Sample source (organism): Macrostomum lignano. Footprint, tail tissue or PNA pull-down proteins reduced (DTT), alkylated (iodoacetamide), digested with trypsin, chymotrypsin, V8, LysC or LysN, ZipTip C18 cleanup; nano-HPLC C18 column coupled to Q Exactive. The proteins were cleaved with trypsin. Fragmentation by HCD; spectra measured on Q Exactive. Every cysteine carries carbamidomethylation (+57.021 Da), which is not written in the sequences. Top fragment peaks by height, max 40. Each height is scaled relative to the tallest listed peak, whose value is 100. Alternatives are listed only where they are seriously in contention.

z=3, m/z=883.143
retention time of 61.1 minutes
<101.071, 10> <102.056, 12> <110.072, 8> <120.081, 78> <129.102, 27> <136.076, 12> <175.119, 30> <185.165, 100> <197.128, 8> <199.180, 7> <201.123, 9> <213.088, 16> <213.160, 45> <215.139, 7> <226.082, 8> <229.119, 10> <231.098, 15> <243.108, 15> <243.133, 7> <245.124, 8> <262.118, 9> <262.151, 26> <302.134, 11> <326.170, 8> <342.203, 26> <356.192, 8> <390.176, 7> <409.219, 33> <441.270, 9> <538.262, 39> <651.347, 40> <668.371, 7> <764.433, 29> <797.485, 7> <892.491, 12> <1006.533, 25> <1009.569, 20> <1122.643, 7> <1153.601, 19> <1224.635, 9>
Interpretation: LVEVVRTPDITEAAFNQLLEFSR - 0.99
Theoretical neutral mass: 2646.4017 Da | Explained intensity: 91% | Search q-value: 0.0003
Fragment annotation:
- 175.119: y1+
- 262.151: y2+
- 409.219: y3+
- 538.262: y4+
- 651.347: y5+
- 764.433: y6+
- 892.491: y7+
- 1006.533: y8+
- 1153.601: y9+
- 1224.635: y10+
- 213.160: b2+
- 342.203: b3+
- 441.270: b4+
- 797.485: b7+
- 1009.569: b9+
- 1122.643: b10+
- 245.124: y2-NH3+
- 185.165: a2+
- 197.128: int(IT-H2O)
- 201.123: int(VE-CO)
- 213.088: int(PD)
- 215.139: int(IT)
- 229.119: int(VE)
- 231.098: int(TE)
- 243.108: int(NQ)
- 243.133: int(LE)
- 262.118: int(FN)
- 302.134: int(TEA)
- 326.170: int(PDI)
- 356.192: int(NQL)
- 390.176: int(FNQ)
- 101.071: Q immonium
- 102.056: E immonium
- 120.081: F immonium